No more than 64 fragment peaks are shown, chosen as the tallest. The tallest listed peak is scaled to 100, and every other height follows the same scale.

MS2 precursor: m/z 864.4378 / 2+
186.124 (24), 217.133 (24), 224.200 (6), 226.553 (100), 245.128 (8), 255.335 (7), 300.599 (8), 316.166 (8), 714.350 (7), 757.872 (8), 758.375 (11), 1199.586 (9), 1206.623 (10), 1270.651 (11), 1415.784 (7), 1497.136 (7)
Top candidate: NVPFAGTDVIM[+15.9949]FTTAK
Assignment confidence: highly likely
Formula: C78H122N18O24S | Precursor mass error: +0.6 ppm | Explained intensity: 31% | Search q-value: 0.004 | Protein match: Carbohydrate ABC transporter substrate-binding protein, CUT1 family (SAMN02745226_01350, A0A1M7SYG6) | Precursor neutral mass: 1726.861 Da | Residues the ladder does not order: N1-V2, P3-F4, G6-I10, M11-K16
Explained peaks:
186.124: a2
316.166: int(PFA)
714.350: y6
757.872: y14^2
758.375: y14^2 iso1
1199.586: y11
1270.651: y12

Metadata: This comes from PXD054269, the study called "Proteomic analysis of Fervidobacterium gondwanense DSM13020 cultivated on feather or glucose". The sample was obtained from Fervidobacterium gondwanense DSM 13020. Conditions of this sample: strain: DSM 13020; genome: CP126501. Cleaved with trypsin. Instrument for these spectra: Orbitrap Exploris 480.